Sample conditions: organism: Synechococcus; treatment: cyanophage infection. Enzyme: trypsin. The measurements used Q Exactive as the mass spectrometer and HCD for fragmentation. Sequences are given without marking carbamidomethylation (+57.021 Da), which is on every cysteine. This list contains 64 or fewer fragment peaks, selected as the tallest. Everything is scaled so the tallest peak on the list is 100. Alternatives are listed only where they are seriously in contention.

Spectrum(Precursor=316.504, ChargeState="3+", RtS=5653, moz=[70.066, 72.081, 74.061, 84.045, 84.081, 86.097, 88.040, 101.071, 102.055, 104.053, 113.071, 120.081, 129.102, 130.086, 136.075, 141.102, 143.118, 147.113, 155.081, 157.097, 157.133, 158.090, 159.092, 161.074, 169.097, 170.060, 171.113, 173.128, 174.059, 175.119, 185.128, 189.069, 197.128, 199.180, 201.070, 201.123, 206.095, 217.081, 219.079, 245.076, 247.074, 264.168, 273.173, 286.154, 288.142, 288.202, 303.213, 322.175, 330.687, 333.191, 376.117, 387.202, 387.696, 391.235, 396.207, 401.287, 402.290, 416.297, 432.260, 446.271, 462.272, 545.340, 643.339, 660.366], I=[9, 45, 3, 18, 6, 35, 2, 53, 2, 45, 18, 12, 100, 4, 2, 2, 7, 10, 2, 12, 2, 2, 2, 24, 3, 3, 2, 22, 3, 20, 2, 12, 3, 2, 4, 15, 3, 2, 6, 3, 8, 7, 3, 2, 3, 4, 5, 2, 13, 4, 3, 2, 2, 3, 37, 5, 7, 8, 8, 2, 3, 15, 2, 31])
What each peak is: 175.119 = y1, 303.213 = y2, 416.297 = y3, 545.340 = y4, 273.173 = y4++, 660.366 = y5, 330.687 = y5++, 396.207 = y6++, 157.097 = b2, 158.090 = y1-NH3, 264.168 = y4-H2O++, 643.339 = y5-NH3, 322.175 = y5-NH3++, 387.696 = y6-NH3++, 129.102 = a2, 217.081 = internal DE-CO, 219.079 = internal MD-CO, 245.076 = internal DE, 247.074 = internal MD, 376.117 = internal MDE, 72.081 = imm. V, 84.045 = imm. E-H2O, 84.081 = imm. K-NH3, 86.097 = imm. L/I, 88.040 = imm. D, 102.055 = imm. E, 104.053 = imm. M
Putative peptide: GVMDELKR, 0.99
Modified residues: none
Chemical formula: C39H70N12O13S
Share of listed intensity explained: 62%
Observed mass: 946.490 Da